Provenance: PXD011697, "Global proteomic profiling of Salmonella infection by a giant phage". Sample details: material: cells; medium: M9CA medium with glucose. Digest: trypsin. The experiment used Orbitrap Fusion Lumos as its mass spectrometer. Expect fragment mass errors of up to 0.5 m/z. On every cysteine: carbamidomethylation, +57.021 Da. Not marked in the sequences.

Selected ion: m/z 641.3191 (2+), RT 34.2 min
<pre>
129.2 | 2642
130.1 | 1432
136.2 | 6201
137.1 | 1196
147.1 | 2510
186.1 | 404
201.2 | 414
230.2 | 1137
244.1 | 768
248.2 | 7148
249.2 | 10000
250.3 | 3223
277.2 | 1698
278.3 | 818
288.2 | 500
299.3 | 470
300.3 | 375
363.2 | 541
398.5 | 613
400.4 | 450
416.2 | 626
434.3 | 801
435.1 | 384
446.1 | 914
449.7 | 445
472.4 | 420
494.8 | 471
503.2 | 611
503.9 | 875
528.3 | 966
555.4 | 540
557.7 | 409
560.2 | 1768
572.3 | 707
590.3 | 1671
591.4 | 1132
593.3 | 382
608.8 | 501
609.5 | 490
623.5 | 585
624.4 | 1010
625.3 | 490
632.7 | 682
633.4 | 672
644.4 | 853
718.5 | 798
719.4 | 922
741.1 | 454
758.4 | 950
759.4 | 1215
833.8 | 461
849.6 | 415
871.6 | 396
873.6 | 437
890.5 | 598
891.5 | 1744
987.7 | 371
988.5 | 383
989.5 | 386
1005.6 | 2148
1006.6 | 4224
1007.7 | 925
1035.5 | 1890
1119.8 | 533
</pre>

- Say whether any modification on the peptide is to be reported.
  Nope.

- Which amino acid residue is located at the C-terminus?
  The residue is lysine (K).

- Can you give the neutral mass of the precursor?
  Taking the proton mass 1.00728 off the m/z and then multiplying by 2 gives 1280.624 Da.

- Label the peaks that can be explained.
  147.1: y1 +K | 248.2: y2 +T | 363.2: y3 +D | 434.3: y4 +A | 590.3: y6 +GV | 718.5: y7 +K | 890.5: y9 +GD | 1005.6: y10 +D | 277.2: b2 +YI | 129.2: y1-H2O | 230.2: y2-H2O | 416.2: y4-H2O | 572.3: y6-H2O | 987.7: y10-H2O | 988.5: y10-NH3 | 249.2: a2

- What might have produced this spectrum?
  YIDGDKGVADTK
ID confidence: confident, 99%

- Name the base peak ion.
  Peak at m/z 249.2, assigned a2: the first 2 residues (YI), charge 1+, minus CO.

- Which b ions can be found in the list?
  b2.

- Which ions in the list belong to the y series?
  y1, y2, y3, y4, y6, y7, y9 and y10.

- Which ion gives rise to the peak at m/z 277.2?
  m/z 277.2 is due to b2, that is, the first 2 residues (YI), charge 1+.